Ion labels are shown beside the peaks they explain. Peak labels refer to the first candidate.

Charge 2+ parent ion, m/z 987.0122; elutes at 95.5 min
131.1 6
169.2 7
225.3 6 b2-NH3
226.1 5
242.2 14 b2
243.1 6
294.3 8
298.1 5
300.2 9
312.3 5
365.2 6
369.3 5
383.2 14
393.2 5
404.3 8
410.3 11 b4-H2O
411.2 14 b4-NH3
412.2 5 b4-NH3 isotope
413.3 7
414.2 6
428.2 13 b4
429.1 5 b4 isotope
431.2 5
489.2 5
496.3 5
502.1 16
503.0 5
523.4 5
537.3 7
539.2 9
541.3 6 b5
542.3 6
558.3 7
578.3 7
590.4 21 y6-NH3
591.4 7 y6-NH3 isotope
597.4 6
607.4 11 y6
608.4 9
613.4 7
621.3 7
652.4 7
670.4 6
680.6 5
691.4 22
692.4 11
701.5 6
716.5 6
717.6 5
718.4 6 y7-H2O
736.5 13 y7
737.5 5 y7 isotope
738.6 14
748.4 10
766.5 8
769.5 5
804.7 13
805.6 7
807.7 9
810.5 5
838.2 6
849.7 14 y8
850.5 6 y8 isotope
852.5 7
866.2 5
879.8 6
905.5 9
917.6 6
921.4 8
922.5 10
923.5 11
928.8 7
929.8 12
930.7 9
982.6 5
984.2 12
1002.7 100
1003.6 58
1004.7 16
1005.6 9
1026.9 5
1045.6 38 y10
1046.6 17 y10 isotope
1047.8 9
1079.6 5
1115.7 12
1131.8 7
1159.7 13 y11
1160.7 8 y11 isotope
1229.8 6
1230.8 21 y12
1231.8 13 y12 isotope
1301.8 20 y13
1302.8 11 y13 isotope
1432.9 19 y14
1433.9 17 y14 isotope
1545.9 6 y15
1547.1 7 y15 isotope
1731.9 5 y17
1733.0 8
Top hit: IQN(deam)AIMAANPVLEAFGNAK
Certainty: 0.85
Runners-up: IQ(deam)NAIMAANPVLEAFGNAK (0.10)
The site of the modification is ambiguous.
Mods: deamidation on N3; Molecular formula: C87H141N23O27S; Bonds covered: 10 of 18; Source protein: Myosin-A (O00934); Protein positions: 222-240; Organism: Toxoplasma gondii; Neutral mass: 1972.010 Da; Residues whose order the peaks leave open: I1-Q2, N3-A4, P10-V11, A14-K19

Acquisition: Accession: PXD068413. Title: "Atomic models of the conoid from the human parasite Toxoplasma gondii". Organism: Toxoplasma gondii. Enzymatic digestion was performed using trypsin. MS instrument: Orbitrap Eclipse. Low-resolution MS/MS; allow 0.5 m/z on fragment masses.